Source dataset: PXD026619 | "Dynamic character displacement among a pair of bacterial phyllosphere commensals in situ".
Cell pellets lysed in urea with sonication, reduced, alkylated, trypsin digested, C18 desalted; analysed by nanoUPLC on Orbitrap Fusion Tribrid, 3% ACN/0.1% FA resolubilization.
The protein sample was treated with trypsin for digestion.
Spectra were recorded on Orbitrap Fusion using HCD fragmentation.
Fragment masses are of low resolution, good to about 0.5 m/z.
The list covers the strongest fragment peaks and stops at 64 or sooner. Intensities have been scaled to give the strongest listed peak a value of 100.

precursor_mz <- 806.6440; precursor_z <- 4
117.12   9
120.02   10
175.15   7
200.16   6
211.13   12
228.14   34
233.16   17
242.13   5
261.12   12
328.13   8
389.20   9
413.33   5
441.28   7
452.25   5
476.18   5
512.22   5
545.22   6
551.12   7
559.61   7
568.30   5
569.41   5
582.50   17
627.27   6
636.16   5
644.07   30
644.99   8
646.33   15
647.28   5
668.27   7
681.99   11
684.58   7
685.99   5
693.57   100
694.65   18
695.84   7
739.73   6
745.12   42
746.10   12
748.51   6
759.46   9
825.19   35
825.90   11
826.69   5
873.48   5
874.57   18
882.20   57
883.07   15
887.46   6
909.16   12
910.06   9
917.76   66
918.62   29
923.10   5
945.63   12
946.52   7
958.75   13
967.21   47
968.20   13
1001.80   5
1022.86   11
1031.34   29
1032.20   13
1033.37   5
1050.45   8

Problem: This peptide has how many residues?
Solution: 27 residues in total.

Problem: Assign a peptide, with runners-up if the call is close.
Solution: FLQSC[Carbamidomethyl]ANDNIQVANC[Carbamidomethyl]TTPANYFHLLRR
Match probability: 0.99
Close rivals: -

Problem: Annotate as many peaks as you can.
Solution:
y15++	917.76
y14++	882.20
y16++	967.21
y12++	745.12
y13++	825.19
y10++	644.07
y17++	1031.34
b10++ or y14-H2O+++	582.50
a2+	233.16
b11++	646.33
b2+	261.12
imm. F	120.02
b3+	389.20
b9+	1050.45
y1+	175.15
b5+	636.16
b4+	476.18